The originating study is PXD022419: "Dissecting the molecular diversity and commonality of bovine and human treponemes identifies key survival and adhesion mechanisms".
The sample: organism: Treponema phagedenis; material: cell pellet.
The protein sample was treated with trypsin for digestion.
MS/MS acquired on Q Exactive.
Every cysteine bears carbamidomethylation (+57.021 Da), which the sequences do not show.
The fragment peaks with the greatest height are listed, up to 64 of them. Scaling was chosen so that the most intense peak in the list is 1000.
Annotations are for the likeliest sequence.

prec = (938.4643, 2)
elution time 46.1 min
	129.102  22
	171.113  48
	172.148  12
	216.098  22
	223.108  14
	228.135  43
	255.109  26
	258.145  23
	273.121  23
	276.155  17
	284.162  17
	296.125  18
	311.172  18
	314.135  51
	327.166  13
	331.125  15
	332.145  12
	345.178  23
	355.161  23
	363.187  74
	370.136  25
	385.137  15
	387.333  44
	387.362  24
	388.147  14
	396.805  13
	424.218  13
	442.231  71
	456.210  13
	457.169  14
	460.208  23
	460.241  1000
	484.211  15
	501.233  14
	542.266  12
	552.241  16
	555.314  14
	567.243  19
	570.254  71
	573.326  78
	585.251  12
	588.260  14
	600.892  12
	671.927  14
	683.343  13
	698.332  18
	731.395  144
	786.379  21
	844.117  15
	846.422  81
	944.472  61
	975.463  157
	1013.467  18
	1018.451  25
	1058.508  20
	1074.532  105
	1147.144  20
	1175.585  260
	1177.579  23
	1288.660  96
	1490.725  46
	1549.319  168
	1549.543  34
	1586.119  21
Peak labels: y(2) +EK 276.155, y(3) +S 363.187, y(4) +P 460.241, y(5) +I 573.326, y(7) +GT 731.395, y(8) +D 846.422, y(9) +E 975.463, y(10) +V 1074.532, y(11) +T 1175.585, y(12) +I 1288.660, y(14) +N(+0.98)S 1490.725, b(2) +IG 171.113, b(3) +G 228.135, b(6) +TGN(+0.98) 501.233, b(7) +S 588.260, y(1)-H2O 129.102, y(2)-H2O 258.145, y(3)-H2O 345.178, y(4)-H2O 442.231, y(5)-H2O 555.314, b(4)-H2O 311.172, b(7)-H2O 570.254, b(8)-H2O 683.343, int. GGT 216.098, int. GGTG 273.121, int. PSE-H2O 296.125, int. PSE 314.135, int. GTGN(+0.98) 331.125
Best candidate: IGGTGN(+0.98)SITVEDGTIPSEK (firm)
Modified residues: deamidation on N6
Explained intensity: 75%
Backbone bonds with an ion: 14 of 18
Neutral mass: 1874.914 Da
Order taken from the database: I1-G2, T4-G5, G13-T14, E18-K19